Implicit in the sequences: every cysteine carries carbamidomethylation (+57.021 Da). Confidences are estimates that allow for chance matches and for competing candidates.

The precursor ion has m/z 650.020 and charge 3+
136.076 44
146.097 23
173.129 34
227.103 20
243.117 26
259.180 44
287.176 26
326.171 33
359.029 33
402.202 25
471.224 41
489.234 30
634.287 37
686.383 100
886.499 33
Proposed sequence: (+26)-LFDSYPITVTVPEVVSR
Probability correct: 0.40
Other contenders: none
Precursor neutral mass: 1947.038 Da
Annotated peaks: immonium Y 136.076; int PE 227.103; a(2) 259.180; b(2) 287.176; int VPE 326.171; b(3) 402.202; b(4)-18 471.224; b(4) 489.234; b(5)-18 634.287; y(6) 686.383; y(8) 886.499

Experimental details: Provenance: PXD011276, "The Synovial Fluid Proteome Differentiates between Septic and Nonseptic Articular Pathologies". Sample organism: Equus caballus. Sample details: material: synovial fluid; health: osteochondrosis; extract: ProteoMiner low-abundance protein enrichment, on-bead tryptic digest. Peptides were produced with trypsin as the protease. Run on Q Exactive.